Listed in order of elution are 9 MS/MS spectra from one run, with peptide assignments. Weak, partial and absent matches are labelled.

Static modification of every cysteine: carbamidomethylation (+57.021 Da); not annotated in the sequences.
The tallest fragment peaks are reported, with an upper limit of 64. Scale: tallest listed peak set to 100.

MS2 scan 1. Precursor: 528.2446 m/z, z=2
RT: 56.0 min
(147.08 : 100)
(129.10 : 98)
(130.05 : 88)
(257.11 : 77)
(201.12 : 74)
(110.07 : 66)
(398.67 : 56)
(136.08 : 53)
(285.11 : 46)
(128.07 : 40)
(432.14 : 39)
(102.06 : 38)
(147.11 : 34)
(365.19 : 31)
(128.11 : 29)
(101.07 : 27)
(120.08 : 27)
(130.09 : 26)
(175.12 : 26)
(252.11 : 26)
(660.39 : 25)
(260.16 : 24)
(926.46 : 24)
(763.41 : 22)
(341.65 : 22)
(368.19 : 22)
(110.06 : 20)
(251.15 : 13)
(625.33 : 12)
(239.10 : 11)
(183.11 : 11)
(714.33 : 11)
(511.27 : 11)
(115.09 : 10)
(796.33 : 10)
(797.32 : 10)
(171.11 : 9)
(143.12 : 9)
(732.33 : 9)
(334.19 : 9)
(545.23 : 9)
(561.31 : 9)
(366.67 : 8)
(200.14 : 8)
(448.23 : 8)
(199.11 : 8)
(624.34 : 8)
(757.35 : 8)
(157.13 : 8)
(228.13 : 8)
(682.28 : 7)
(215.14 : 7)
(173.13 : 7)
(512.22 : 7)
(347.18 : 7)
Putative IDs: {"[Delta:H(2)C(2)]-EEM[Oxidation]IHNLQ": "90%"}
Modified residues: an acetaldehyde adduct on the N-terminus and oxidation on M3; Backbone bonds with an ion: 6 of 7; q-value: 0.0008; Residues whose order the peaks leave open: E1-E2
Fragment matches:
y1	147.08
y2	260.16
y4	511.27
y5	624.34
b2	285.11
b3	432.14
b4	545.23
b5	682.28
b5²⁺	341.65
b6	796.33
b6²⁺	398.67
y1-NH3	130.05
b6-CH4SO	732.33
a1	128.07
a2	257.11
internal NL-CO	200.14
internal NL	228.13
internal IH	251.15
internal HN	252.11
internal IHN	365.19
internal M[Oxidation]IHN	512.22
immonium Q	101.07
immonium E	102.06
immonium H	110.07

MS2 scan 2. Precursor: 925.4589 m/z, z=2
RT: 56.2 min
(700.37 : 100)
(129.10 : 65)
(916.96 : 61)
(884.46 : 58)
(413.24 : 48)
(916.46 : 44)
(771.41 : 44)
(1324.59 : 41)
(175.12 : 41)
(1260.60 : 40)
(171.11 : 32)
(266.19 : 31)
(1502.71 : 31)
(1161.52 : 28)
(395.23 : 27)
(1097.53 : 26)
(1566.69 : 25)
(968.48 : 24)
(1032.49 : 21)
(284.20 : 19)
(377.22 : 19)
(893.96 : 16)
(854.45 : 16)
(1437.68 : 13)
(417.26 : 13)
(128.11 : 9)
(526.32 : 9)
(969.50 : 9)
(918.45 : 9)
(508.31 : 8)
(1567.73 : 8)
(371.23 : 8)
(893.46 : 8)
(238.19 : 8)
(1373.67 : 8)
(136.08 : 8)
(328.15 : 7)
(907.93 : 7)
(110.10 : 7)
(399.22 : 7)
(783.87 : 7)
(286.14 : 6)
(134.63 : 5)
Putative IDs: {"[Acetyl]-LKEIYENM[Oxidation]APGENKR": "85%"}
Modified residues: acetylation on the N-terminus and oxidation on M8; Backbone bonds with an ion: 10 of 14; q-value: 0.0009; Residues whose order the peaks leave open: L1-K2, P10-E12, N13-K14
Fragment matches:
y1	175.12
y3	417.26
y6	700.37
y7	771.41
y8	918.45
y9	1032.49
y10	1161.52
y11	1324.59
y12	1437.68
y13	1566.69
y13²⁺	783.87
b2	284.20
b3	413.24
b4	526.32
y8-CH4SO	854.45
y10-CH4SO	1097.53
y11-CH4SO	1260.60
b2-H2O	266.19
b3-H2O	395.23
b4-H2O	508.31
a1	128.11
parent-CH4SO²⁺	893.46
parent-H2O²⁺	916.46
parent-NH3²⁺	916.96
internal KEI	371.23
immonium Y	136.08
parent-CH4SO²⁺ iso1	893.96

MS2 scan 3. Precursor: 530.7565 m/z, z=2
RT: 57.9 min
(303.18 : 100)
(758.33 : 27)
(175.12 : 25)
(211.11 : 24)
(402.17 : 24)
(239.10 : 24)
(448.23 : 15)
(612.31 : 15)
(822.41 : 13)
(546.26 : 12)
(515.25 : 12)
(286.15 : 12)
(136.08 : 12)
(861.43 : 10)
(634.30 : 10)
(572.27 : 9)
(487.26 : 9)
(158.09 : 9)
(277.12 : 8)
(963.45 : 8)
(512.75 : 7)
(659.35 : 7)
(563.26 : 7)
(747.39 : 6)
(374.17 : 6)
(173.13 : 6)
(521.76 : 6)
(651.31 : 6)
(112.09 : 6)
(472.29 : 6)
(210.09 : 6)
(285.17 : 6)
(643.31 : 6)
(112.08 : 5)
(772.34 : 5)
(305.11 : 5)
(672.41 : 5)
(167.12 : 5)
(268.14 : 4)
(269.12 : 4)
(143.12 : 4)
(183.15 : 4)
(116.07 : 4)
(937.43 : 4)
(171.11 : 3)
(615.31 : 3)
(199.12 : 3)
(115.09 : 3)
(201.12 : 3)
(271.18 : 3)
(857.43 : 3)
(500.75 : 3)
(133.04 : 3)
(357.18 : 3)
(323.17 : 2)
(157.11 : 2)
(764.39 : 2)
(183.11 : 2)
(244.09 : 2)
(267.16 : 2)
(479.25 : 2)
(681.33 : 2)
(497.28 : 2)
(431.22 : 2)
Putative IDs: {"[Delta:H(2)C(2)]-PDYLGADQR": "85%"}
Modified residues: an acetaldehyde adduct on the N-terminus; Backbone bonds with an ion: 8 of 8; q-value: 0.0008; Residues whose order the peaks leave open: none
Fragment matches:
y1	175.12
y2	303.18
y5	546.26
y6	659.35
y7	822.41
y8	937.43
b2	239.10
b3	402.17
b4	515.25
b5	572.27
b6	643.31
b7	758.33
y1-H2O	157.11
y1-NH3	158.09
y2-H2O	285.17
y2-NH3	286.15
a2	211.11
a3	374.17
a4	487.26
internal LG-CO	143.12
internal LG	171.11
internal DQ	244.09
internal LGAD	357.18
immonium R-NH3	112.09
immonium Y	136.08

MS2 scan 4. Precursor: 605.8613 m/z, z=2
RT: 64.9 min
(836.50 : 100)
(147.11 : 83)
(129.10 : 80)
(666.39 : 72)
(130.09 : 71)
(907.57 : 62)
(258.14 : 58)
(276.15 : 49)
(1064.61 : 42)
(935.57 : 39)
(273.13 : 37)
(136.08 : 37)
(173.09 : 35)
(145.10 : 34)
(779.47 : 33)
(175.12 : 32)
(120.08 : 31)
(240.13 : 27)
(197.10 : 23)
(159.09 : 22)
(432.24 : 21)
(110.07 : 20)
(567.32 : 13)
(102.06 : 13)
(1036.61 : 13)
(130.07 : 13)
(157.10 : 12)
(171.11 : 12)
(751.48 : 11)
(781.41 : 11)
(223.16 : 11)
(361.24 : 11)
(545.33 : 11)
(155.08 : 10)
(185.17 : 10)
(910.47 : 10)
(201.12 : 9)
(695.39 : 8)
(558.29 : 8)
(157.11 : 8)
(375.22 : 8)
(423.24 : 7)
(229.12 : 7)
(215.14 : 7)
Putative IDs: unassigned

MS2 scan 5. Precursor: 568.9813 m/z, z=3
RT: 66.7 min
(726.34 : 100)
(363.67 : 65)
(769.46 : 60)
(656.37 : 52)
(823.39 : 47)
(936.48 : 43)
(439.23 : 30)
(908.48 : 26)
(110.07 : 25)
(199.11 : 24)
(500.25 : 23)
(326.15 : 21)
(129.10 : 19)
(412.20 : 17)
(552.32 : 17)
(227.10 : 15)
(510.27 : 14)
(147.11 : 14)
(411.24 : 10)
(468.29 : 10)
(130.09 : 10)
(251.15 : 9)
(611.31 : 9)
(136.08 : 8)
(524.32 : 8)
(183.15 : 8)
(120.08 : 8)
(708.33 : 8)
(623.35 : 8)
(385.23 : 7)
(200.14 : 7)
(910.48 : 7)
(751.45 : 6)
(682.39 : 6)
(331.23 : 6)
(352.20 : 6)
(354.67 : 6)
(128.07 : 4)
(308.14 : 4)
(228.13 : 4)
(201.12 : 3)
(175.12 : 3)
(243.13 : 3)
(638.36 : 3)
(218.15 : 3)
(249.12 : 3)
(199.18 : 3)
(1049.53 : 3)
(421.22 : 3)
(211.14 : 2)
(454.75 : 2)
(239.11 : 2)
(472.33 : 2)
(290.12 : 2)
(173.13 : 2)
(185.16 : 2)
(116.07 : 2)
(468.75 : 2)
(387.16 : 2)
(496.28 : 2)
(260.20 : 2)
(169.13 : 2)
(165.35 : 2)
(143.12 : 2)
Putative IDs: {"[Delta:H(2)C(2)]-AELRDDPIISTHLAK": "90%"}
Modified residues: an acetaldehyde adduct on the N-terminus; Backbone bonds with an ion: 10 of 14; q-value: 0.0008; Residues whose order the peaks leave open: A1-E2, L3-D5, S10-T11
Fragment matches:
y1	147.11
y2	218.15
y3	331.23
y4	468.29
y6	656.37
y7	769.46
y7²⁺	385.23
b2	227.10
b5	611.31
b6	726.34
b6²⁺	363.67
b7	823.39
b7²⁺	412.20
b8	936.48
b8²⁺	468.75
y1-H2O	129.10
y1-NH3	130.09
y2-H2O	200.14
y2-NH3	201.12
y5-NH3	552.32
y6-H2O	638.36
y7-H2O	751.45
b6-H2O	708.33
b6-H2O²⁺	354.67
a2	199.11
a8	908.48
internal PI-CO	183.15
internal PI	211.14
internal TH	239.11
internal EL	243.13
internal HL	251.15
internal STH-H2O	308.14
internal STH	326.15
internal THL	352.20
internal RDD	387.16
internal ISTH	439.23
internal LRDD	500.25
immonium H	110.07

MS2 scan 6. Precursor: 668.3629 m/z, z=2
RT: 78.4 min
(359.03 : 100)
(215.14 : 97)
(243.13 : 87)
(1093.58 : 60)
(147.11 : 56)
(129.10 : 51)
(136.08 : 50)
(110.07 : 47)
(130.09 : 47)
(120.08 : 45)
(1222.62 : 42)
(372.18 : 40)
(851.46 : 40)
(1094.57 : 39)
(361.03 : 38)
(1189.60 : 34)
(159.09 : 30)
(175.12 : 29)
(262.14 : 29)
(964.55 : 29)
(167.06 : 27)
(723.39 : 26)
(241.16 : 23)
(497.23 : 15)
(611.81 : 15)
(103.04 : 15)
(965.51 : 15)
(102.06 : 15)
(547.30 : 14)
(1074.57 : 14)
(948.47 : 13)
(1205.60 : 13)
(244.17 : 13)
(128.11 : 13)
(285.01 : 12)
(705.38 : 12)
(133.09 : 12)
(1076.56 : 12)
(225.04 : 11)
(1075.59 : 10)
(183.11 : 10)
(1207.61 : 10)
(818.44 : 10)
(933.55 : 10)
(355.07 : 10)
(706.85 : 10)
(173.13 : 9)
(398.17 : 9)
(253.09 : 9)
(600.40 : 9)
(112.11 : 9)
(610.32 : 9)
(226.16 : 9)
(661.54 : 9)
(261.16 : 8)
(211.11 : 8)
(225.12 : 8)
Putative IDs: no confident match

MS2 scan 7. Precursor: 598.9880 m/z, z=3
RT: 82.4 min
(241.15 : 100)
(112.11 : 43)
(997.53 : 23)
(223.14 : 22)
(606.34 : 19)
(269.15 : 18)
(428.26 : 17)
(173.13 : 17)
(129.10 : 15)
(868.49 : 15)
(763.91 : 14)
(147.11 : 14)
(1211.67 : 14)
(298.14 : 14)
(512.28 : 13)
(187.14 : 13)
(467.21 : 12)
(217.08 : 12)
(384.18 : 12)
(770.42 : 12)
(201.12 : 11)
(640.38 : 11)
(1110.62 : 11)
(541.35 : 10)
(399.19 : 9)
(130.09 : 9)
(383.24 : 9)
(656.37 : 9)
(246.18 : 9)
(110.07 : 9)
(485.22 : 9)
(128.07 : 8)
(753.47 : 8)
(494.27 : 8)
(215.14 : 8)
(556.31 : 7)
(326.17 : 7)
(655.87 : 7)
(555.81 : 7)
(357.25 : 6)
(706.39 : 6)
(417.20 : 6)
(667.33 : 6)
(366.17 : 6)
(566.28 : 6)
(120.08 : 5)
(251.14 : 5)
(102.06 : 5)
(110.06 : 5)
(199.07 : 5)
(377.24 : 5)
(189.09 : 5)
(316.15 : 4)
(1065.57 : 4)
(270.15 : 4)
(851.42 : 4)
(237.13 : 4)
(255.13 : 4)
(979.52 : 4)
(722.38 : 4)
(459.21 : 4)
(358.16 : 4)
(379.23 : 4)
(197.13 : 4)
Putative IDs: {"[Delta:H(2)C(2)]-ELDTVTLEDIKEHVK": "75%"}
Fragment matches:
y1	147.11
y2	246.18
y3	383.24
y4	512.28
y5	640.38
y6²⁺	377.24
y7	868.49
y8	997.53
y9	1110.62
y9²⁺	555.81
y10	1211.67
y10²⁺	606.34
y11²⁺	655.87
y12²⁺	706.39
y13²⁺	763.91
b2	269.15
b3	384.18
b4	485.22
y1-H2O	129.10
y1-NH3	130.09
y4-H2O	494.27
y8-H2O	979.52
b2-H2O	251.14
b4-H2O	467.21
b5-H2O	566.28
b6-H2O	667.33
a1	128.07
a2	241.15
internal TV-CO	173.13
internal TL-CO	187.14
internal DT-CO	189.09
internal TL-H2O	197.13
internal DT-H2O	199.07
internal TV	201.12
internal TL	215.14
internal DT	217.08
internal HV	237.13
internal DTV-H2O	298.14
internal DTV	316.15
internal LED	358.16
internal DTVT	417.20
internal TLED	459.21
immonium E	102.06
immonium H	110.07
y11²⁺ iso1	656.37

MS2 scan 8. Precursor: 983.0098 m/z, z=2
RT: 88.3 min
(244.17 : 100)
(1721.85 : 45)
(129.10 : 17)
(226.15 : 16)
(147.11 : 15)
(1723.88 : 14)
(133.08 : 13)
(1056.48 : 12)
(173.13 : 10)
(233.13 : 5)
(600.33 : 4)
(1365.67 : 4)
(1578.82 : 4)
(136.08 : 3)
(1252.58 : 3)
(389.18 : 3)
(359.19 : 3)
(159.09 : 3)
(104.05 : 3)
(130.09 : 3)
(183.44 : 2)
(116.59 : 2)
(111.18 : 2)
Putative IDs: {"[Acetyl]-RFGPYYTEPVIAGLDPK": "30%"}
Fragment matches:
y1	147.11
y2	244.17
y3	359.19
y6	600.33
b8	1056.48
b10	1252.58
b11	1365.67
b15	1721.85
y1-H2O	129.10
y1-NH3	130.09
y2-H2O	226.15
immonium Y	136.08

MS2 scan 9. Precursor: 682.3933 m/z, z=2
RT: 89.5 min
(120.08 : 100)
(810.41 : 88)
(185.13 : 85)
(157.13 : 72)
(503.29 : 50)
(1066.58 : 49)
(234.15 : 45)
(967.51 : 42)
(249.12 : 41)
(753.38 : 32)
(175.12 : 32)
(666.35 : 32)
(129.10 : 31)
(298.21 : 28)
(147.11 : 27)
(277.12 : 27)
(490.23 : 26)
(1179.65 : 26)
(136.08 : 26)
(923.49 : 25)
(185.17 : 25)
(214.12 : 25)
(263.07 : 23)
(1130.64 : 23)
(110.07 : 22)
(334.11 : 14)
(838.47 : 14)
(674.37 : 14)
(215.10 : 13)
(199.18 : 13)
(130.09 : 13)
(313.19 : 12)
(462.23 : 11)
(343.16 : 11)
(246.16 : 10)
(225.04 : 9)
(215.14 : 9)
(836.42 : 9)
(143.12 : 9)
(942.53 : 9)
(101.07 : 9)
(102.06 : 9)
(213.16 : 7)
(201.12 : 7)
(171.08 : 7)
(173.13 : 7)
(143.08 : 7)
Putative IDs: {"ALLVEVQLLESK with a sodium ion in place of a proton (+21.982 Da); the site is not settled": "90%"}
Fragment matches:
y1	147.11
y2	234.15
y7	838.47
y8	967.51
y9	1066.58
y10	1179.65
b2	185.13
b3	298.21
b10	1130.64
y1-H2O	129.10
y1-NH3	130.09
a2	157.13
immonium Q	101.07
immonium E	102.06

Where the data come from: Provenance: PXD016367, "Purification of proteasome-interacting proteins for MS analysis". Taxon: Homo sapiens. The sample: strain: HCT116; material: cells; genotype: PSMD6-EGFP-3xFLAG knock-in (homozygous); treatment: formaldehyde cross-linking 0.2%; extract: anti-FLAG pull-down, FLAG peptide elution. Enzyme used for proteolysis: trypsin. Spectra from Q Exactive, fragmentation method HCD.